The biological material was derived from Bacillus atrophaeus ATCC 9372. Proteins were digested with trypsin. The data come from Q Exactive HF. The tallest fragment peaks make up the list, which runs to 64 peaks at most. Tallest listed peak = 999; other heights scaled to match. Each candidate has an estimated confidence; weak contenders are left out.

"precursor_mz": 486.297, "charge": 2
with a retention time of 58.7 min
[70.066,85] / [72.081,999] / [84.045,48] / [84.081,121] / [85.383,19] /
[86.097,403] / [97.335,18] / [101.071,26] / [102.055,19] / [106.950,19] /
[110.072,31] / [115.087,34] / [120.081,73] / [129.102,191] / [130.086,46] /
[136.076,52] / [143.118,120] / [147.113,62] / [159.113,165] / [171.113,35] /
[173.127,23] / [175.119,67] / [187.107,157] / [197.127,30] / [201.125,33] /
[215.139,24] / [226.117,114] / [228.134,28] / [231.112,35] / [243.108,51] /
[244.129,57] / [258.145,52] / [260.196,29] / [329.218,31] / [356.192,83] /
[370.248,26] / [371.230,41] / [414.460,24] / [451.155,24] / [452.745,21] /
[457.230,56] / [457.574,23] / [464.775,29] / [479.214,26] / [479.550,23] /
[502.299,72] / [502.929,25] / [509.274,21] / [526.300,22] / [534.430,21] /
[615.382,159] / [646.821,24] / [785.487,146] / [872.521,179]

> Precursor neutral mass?
Neutral mass = 2 × (m/z − 1.00728) = 970.579 Da.

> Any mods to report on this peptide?
None.

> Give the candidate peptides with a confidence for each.
VSGIINQIK
Confidence in the match: 0.99

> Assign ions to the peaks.
Imm-V = 72.081 | Imm-L/I = 86.097 | y1-H2O+ = 129.102 | y8+ = 872.521 | a2+ = 159.113 | y5+ = 615.382 | b2+ = 187.107 | y7+ = 785.487 | Imm-K-NH3 = 84.081 | int GI-CO = 143.118 | b3-H2O+ = 226.117 | int INQ = 356.192 | y4+ = 502.299 | y1+ = 147.113 | b3+ = 244.129 | int SGI = 258.145 | int NQ = 243.108 | Imm-Q-NH3 = 84.045 | y1-NH3+ = 130.086 | y3-NH3+ = 371.230 | int GI = 171.113 | y2+ = 260.196 | int IN = 228.134 | Imm-Q = 101.071 | y3-H2O+ = 370.248

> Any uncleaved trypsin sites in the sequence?
No.

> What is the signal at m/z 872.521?
m/z 872.521, ion y8+, the last 8 residues (SGIINQIK), charge 1+.

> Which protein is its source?
Master regulator for biofilm formation (BATR1942_06315, A0ABN3ZBG9), residues 42 to 50.